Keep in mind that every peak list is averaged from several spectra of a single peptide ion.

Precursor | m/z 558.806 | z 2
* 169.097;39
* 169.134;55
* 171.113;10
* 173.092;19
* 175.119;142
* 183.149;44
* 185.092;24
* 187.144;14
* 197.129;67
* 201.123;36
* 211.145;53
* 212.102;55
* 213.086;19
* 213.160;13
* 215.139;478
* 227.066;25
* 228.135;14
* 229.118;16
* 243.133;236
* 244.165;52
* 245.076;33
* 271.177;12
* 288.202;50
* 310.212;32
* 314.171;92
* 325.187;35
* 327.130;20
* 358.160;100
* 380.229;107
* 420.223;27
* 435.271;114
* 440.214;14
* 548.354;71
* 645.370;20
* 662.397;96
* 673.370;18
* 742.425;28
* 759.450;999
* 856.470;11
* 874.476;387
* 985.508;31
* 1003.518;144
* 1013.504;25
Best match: LEDPNLFIR [firm]
Chemical formula: C51H81N13O15
Monoisotopic mass: 1115.5975 Da
Backbone bonds with an ion: 8 of 8
Organism: Escherichia coli
Order not fixed by the main ion series: none
Peak identities: y(1) (175.119), DP-CO internal (185.092), PN internal (212.102), DP internal (213.086), a(2) (215.139), ED-H2O internal (227.066), NL internal (228.135), b(2) (243.133), ED internal (245.076), y(2)-NH3 (271.177), y(2) (288.202), PNL internal (325.187), DPN internal (327.130), b(3) (358.160), y(6)++ (380.229), y(3) (435.271), DPNL internal (440.214), y(4) (548.354), y(5)-NH3 (645.370), y(5) (662.397), y(6)-NH3 (742.425), y(6) (759.450), y(7)-H2O (856.470), y(7) (874.476), y(8)-H2O (985.508), y(8) (1003.518)

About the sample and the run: Origin (species): Escherichia coli. How were the ions fragmented? By HCD.